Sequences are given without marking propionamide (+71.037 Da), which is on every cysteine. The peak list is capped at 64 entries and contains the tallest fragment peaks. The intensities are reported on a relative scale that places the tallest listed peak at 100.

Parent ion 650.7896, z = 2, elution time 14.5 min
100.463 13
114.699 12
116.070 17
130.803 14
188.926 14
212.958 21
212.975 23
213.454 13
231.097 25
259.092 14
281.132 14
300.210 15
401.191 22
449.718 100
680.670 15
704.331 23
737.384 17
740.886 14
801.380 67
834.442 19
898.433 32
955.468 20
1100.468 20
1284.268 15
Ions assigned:
704.331 → y6
801.380 → y7 +P
401.191 → y7²⁺
898.433 → y8 +P
449.718 → y8²⁺
955.468 → y9 +G
259.092 → b2 +EE
737.384 → y7-CH4SO
231.097 → a2
Top hit: EESGPPPESM(+15.99)PK
Confidence: high
PTMs: oxidation on M10 | Molecular formula: C54H85N13O22S | Monoisotopic mass: 1299.5653 Da | Mass error: -0.5 ppm | Intensity explained: 57% | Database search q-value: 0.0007 | Order not fixed by the main ion series: P7-K12

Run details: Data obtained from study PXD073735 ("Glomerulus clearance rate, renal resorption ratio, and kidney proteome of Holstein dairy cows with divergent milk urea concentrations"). Biological source: Bos taurus. Sample conditions: strain: German Holstein; material: kidney cortex and medulla; medium: total mixed ration, 15% crude protein. Digest: trypsin. The data come from Q Exactive HF.